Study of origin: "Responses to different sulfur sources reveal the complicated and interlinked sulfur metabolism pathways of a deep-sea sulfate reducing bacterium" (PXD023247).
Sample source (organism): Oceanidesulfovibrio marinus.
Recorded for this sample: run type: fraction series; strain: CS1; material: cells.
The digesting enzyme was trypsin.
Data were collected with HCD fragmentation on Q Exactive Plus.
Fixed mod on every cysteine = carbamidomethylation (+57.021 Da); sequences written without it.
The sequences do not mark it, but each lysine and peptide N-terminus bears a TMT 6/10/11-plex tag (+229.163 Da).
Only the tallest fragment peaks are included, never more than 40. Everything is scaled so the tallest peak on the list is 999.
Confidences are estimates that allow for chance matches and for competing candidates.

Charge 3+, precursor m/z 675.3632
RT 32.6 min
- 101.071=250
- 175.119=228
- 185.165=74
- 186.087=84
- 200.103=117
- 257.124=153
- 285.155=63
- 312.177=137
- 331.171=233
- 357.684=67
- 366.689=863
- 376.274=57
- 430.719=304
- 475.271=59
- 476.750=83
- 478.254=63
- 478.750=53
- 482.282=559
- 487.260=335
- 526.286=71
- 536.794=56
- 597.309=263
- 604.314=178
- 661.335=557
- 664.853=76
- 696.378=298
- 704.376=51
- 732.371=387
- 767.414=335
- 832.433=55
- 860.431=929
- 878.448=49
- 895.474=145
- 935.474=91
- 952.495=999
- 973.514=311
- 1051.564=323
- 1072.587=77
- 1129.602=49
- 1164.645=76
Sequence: SASEGAQLVGQAVDGIHR - near certain, 99%
Formula: C82[13C]4H143N26[15N]O29; Bond coverage: 14 of 17; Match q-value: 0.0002; Measured neutral mass: 2023.068 Da; Order taken from the database: S1-S3, G15-I16
Matched peaks:
| m/z | ion |
|---|---|
| 101.071 | immonium Q |
| 175.119 | y1 |
| 186.087 | int(GQ) |
| 200.103 | int(AQ) |
| 257.124 | int(GAQ) |
| 285.155 | int(VGQ) |
| 312.177 | y2 |
| 475.271 | b3 |
| 476.750 | y9^2 |
| 482.282 | y4 |
| 526.286 | y10^2 |
| 597.309 | y5 |
| 604.314 | b4 |
| 661.335 | b5 |
| 696.378 | y6 |
| 704.376 | a6 |
| 732.371 | b6 |
| 767.414 | y7 |
| 832.433 | a7 |
| 860.431 | b7 |
| 878.448 | y8-17 |
| 895.474 | y8 |
| 935.474 | y9-17 |
| 952.495 | y9 |
| 973.514 | b8 |
| 1051.564 | y10 |
| 1072.587 | b9 |
| 1129.602 | b10 |
| 1164.645 | y11 |